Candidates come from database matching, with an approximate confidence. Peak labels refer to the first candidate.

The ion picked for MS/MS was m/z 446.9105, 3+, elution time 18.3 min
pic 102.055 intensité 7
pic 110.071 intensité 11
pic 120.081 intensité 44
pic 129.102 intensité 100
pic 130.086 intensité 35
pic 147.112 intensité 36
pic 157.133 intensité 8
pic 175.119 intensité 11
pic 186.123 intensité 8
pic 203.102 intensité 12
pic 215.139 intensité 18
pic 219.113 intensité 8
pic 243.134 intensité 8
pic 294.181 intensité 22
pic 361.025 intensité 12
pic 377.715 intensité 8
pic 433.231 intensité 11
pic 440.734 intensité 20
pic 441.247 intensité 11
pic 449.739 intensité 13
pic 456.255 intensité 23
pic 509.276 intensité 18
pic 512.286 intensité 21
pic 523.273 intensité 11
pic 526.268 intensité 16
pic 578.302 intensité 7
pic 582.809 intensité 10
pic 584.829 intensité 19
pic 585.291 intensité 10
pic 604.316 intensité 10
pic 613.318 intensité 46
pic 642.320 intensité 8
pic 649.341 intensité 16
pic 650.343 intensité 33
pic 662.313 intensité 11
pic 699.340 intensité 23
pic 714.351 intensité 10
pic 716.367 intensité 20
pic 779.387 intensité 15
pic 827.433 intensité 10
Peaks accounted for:
| m/z | ion |
|---|---|
| 147.11 | y1 +K |
| 294.18 | y2 +F |
| 441.25 | y3 +F |
| 512.29 | y4 +A |
| 377.72 | y7^2 +GGK |
| 613.32 | y11^2 |
| 456.26 | b4 |
| 642.32 | b6 +EG |
| 699.34 | b7 +G |
| 827.43 | b8 +K |
| 449.74 | b9^2 +A |
| 523.27 | b10^2 +F |
| 129.10 | y1-18 |
| 130.09 | y1-17 |
| 433.23 | y8-18^2 |
| 604.32 | y11-18^2 |
| 440.73 | b9-18^2 |
| 157.13 | a2 |
| 186.12 | internal-GK |
| 219.11 | internal-AF |
| 102.06 | E immonium |
| 120.08 | F immonium |
First choice: IARDEGGKAFFK (prob. 0.99)
PTMs: none; Formula: C61H95N17O17; Calculated mass: 1337.7092 Da; Share of listed intensity explained: 65%; Backbone bonds with an ion: 9 of 11; Precursor neutral mass: 1337.710 Da

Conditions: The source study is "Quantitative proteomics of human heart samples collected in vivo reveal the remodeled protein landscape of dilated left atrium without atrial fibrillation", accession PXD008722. organism=Homo sapiens. Sample conditions: material: right atrium biopsy; clinical group: mitral valve regurgitation; fraction: 3. The digestion used trypsin. How were the spectra acquired? On Q Exactive, using HCD.